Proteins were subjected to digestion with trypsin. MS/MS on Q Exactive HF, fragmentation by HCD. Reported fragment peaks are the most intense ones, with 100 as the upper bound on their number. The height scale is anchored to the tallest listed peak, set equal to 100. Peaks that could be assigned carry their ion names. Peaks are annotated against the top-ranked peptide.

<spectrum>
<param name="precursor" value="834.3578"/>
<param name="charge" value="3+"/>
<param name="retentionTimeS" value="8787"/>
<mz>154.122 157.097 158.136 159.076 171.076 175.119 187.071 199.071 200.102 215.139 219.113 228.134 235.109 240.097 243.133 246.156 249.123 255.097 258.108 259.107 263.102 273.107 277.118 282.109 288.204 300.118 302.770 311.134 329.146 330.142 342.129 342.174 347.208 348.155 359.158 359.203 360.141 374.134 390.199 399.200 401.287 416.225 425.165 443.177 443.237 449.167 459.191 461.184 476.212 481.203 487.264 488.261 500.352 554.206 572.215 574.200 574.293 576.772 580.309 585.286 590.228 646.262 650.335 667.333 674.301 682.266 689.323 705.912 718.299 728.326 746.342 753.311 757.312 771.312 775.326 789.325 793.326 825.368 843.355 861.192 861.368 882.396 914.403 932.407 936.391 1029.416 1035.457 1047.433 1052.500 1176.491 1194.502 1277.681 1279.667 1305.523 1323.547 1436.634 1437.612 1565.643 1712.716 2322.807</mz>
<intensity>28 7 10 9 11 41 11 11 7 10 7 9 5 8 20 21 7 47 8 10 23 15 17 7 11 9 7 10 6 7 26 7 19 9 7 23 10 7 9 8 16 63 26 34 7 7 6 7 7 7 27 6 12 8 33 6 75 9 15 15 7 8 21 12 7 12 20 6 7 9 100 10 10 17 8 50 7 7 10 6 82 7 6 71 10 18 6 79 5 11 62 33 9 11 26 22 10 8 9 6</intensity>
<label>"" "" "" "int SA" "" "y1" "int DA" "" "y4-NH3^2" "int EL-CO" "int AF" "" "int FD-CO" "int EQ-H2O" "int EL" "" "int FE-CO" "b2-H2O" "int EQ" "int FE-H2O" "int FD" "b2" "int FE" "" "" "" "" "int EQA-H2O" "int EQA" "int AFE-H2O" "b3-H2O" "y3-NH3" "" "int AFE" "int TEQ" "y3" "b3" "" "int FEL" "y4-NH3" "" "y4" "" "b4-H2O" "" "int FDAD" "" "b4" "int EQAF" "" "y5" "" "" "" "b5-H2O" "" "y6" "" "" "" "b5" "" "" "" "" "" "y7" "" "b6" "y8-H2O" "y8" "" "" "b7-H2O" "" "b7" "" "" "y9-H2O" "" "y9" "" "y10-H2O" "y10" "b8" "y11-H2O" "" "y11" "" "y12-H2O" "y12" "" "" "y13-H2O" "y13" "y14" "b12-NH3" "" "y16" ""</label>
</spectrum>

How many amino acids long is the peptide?
Peptide length = 23 residues.

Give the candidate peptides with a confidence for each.
[Acetyl]-TESTEQAFELEFDADGDSAGPSR (high, 99%)

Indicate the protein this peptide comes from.
ELMO domain-containing protein (CHLRE_17g722100v5, A0A2K3CQD2), residues 2 to 24.

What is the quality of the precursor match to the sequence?
Expected m/z 834.3577; deviation +0.1 ppm.